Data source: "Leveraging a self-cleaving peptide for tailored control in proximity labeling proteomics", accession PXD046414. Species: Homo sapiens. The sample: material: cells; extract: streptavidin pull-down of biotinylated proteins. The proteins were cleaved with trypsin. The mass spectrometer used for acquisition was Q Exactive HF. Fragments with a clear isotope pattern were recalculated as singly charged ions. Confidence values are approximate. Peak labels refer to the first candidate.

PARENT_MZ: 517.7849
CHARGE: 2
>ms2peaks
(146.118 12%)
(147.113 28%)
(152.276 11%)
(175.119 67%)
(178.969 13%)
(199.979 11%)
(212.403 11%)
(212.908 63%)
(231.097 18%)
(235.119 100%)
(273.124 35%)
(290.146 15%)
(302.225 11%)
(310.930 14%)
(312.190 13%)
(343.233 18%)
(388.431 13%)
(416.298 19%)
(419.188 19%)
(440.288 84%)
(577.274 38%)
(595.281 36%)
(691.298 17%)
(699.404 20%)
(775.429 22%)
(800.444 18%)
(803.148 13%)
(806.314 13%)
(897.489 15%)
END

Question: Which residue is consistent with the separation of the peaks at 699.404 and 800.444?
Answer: It works out to 101.040, which fits threonine (T) (residue mass 101.048).

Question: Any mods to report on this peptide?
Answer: No modification to report.

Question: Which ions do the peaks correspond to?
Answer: b2 = 235.119, y4 = 440.288, b6-H2O = 577.274, b6 = 595.281, y1 = 147.113, y7 = 699.404, y8 = 800.444, y3 = 343.233, y9 = 897.489

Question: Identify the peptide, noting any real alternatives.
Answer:
- HPTGTTPPVK, 99%